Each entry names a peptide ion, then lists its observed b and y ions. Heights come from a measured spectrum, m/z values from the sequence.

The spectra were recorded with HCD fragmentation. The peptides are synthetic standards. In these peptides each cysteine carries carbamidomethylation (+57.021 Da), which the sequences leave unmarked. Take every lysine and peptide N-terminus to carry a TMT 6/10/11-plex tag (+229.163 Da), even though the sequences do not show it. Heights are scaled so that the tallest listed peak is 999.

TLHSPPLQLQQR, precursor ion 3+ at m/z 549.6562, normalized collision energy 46
<pre>
#1 [175.12,190] [y1]
#2 [291.18,160] [b3(2+)]
#3 [303.18,50] [y2]
#4 [331.22,749] [b1]
#5 [334.70,140] [b4(2+)]
#6 [383.23,80] [b5(2+)]
#7 [431.24,80] [y3]
#8 [441.76,20] [y7(2+)]
#9 [444.30,999] [b2]
#10 [490.29,20] [y8(2+)]
#11 [544.32,150] [y4]
#12 [581.36,180] [b3]
#13 [668.39,70] [b4]
#14 [672.38,220] [y5]
#15 [785.46,190] [y6]
#16 [882.52,360] [y7]
#17 [979.57,70] [y8]
</pre>

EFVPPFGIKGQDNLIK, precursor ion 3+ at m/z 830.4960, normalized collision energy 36
<pre>
#1 [359.21,360] [b1]
#2 [376.28,330] [y1]
#3 [489.36,130] [y2]
#4 [506.28,779] [b2]
#5 [602.44,50] [y3]
#6 [605.35,919] [b3]
#7 [687.43,100] [y8(2+)]
#8 [702.40,40] [b4]
#9 [716.49,240] [y4]
#10 [737.45,70] [b9(2+)]
#11 [743.97,30] [y9(2+)]
#12 [765.96,20] [b10(2+)]
#13 [772.48,100] [y10(2+)]
#14 [829.99,60] [b11(2+)]
#15 [831.51,60] [y5]
#16 [846.02,40] [y11(2+)]
#17 [887.50,130] [b12(2+)]
#18 [894.54,190] [y12(2+)]
#19 [943.07,999] [y13(2+)]
#20 [944.52,50] [b13(2+)]
#21 [946.52,20] [b6]
#22 [959.57,20] [y6]
#23 [992.60,60] [y14(2+)]
#24 [1001.06,50] [b14(2+)]
#25 [1003.55,30] [b7]
#26 [1016.59,140] [y7]
#27 [1057.61,40] [b15(2+)]
#28 [1066.14,40] [y15(2+)]
#29 [1116.63,20] [b8]
#30 [1373.85,30] [y8]
#31 [1543.96,10] [y10]
#32 [1691.03,10] [y11]
#33 [1788.08,20] [y12]
#34 [1885.13,20] [y13]
</pre>

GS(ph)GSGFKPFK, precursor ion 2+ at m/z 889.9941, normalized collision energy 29
<pre>
#1 [287.19,90] [b1]
#2 [376.28,320] [y1]
#3 [454.19,230] [b2]
#4 [523.34,40] [y2]
#5 [591.38,90] [y6(2+)]
#6 [598.24,60] [b4]
#7 [620.40,999] [y3]
#8 [634.89,30] [y7(2+)]
#9 [663.40,380] [y8(2+)]
#10 [702.36,70] [b9(2+)]
#11 [802.33,40] [b6]
#12 [977.65,130] [y4]
#13 [1124.72,50] [y5]
#14 [1159.59,140] [b7]
#15 [1181.74,70] [y6]
#16 [1268.78,40] [y7]
#17 [1325.80,270] [y8]
#18 [1403.71,30] [b9]
</pre>

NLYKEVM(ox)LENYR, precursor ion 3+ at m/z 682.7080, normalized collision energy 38
<pre>
#1 [175.12,677] [y1]
#2 [338.18,210] [y2]
#3 [344.21,532] [b1]
#4 [452.23,419] [y3]
#5 [457.30,370] [b2]
#6 [489.31,370] [b4(2+)]
#7 [553.83,999] [b5(2+)]
#8 [581.27,97] [y4]
#9 [603.37,806] [b6(2+)]
#10 [620.36,177] [b3]
#11 [676.89,210] [b7(2+)]
#12 [694.35,161] [y5]
#13 [733.43,81] [b8(2+)]
#14 [795.41,32] [y10(2+)]
#15 [797.95,97] [b9(2+)]
#16 [854.97,81] [b10(2+)]
#17 [936.50,48] [b11(2+)]
</pre>

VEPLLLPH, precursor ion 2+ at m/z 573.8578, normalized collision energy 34
<pre>
#1 [156.08,320] [y1]
#2 [253.13,999] [y2]
#3 [329.24,100] [b1]
#4 [366.21,40] [y3]
#5 [458.28,240] [b2]
#6 [555.33,40] [b3]
#7 [668.42,330] [b4]
#8 [781.50,779] [b5]
#9 [894.59,599] [b6]
</pre>

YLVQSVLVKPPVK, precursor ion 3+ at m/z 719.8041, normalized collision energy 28
<pre>
#1 [335.23,67] [y4(2+)]
#2 [376.28,133] [y1]
#3 [513.86,133] [y5(2+)]
#4 [563.39,67] [y6(2+)]
#5 [619.93,133] [y7(2+)]
#6 [669.45,666] [y4]
#7 [744.98,999] [b9(2+)]
#8 [826.55,67] [y11(2+)]
</pre>

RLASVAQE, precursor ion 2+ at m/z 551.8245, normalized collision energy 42
<pre>
#1 [148.06,300] [y1]
#2 [276.12,160] [y2]
#3 [329.22,999] [b4(2+)]
#4 [347.16,50] [y3]
#5 [378.75,779] [b5(2+)]
#6 [386.27,210] [b1]
#7 [414.27,949] [b6(2+)]
#8 [478.30,500] [b7(2+)]
#9 [499.36,60] [b2]
#10 [570.39,100] [b3]
#11 [657.42,629] [b4]
#12 [756.49,709] [b5]
#13 [827.53,649] [b6]
#14 [955.59,40] [b7]
</pre>

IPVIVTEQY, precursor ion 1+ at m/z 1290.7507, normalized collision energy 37
<pre>
#1 [182.08,10] [y1]
#2 [310.14,30] [y2]
#3 [343.25,999] [b1]
#4 [440.31,190] [b2]
#5 [539.38,549] [b3]
#6 [652.46,430] [b4]
#7 [751.53,160] [b5]
#8 [852.58,60] [b6]
#9 [981.62,40] [b7]
#10 [1109.68,10] [b8]
</pre>

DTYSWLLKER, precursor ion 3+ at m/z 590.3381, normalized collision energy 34
<pre>
#1 [175.12,929] [y1]
#2 [304.16,60] [y2]
#3 [331.21,30] [y3(2+)]
#4 [345.20,270] [b1]
#5 [387.76,90] [y4(2+)]
#6 [444.30,80] [y5(2+)]
#7 [446.24,130] [b2]
#8 [537.34,90] [y6(2+)]
#9 [580.85,110] [y7(2+)]
#10 [609.31,230] [b3]
#11 [661.42,80] [y3]
#12 [662.38,170] [y8(2+)]
#13 [696.34,480] [b4]
#14 [712.91,509] [y9(2+)]
#15 [733.43,370] [b8(2+)]
#16 [774.50,130] [y4]
#17 [797.95,999] [b9(2+)]
#18 [882.42,360] [b5]
#19 [887.59,60] [y5]
#20 [995.50,110] [b6]
#21 [1108.59,20] [b7]
</pre>